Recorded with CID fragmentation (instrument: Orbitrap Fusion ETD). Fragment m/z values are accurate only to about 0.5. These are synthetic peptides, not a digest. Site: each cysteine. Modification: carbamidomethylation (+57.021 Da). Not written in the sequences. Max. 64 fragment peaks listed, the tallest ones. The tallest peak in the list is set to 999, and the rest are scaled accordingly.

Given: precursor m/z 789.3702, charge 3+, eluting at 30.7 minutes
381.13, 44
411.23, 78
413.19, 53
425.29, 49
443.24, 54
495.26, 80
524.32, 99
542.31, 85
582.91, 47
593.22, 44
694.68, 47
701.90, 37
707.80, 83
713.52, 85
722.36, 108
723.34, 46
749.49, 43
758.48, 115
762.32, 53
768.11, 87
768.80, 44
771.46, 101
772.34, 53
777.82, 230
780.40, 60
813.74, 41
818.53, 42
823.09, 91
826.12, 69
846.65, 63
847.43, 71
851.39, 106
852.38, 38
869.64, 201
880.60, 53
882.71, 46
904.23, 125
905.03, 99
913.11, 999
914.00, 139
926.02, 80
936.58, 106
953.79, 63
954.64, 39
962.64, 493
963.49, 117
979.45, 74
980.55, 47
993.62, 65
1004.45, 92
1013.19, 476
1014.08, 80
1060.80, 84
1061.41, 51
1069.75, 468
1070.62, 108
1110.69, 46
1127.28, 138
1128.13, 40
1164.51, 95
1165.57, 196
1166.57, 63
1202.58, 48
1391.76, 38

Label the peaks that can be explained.
y3+ +SM[Oxidation]K at 381.13, y4+ +N at 495.26, y6+ +NL at 722.36, y7+ +E at 851.39, y8+ +Q at 979.45, y10+ +GQ at 1164.51, y10++ at 582.91, y13++ +HFS at 768.11, y14++ +D at 826.12, y15++ +S at 869.64, y16++ +S at 913.11, y17++ +V at 962.64, y18++ +T at 1013.19, y19++ +L at 1069.75, y19+++ at 713.52, y20++ +D at 1127.28, b4+ at 443.24, b5+ +V at 542.31, b11+ at 1202.58, b14++ +GQQ at 758.48, b15++ +E at 823.09, b17++ +NL at 936.58, b18++ +N at 993.62, b20++ +SM[Oxidation] at 1110.69, b4-H2O+ at 425.29, b5-H2O+ at 524.32, y16-H2O++ or y16-NH3++ at 904.23, y18-NH3++ or y18-H2O++ at 1004.45, y6+ M+1 at 723.34, y7+ M+1 at 852.38, y8+ M+1 at 980.55

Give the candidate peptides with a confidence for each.
IDLTVSSDHFSGQQENLNSM[Oxidation]K [99%]

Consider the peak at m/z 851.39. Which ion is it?
At m/z 851.39 the ion is y7+, which denotes the last 7 residues (ENLNSMK), charge 1+.

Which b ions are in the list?
b4, b5, b11, b14, b15, b17, b18 and b20.

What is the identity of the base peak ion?
What appears at m/z 913.11 is y16++, namely the last 16 residues (SSDHFSGQQENLNSMK), charge 2+.

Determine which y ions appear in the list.
y3, y4, y6, y7, y8, y10, y13, y14, y15, y16, y17, y18, y19 and y20.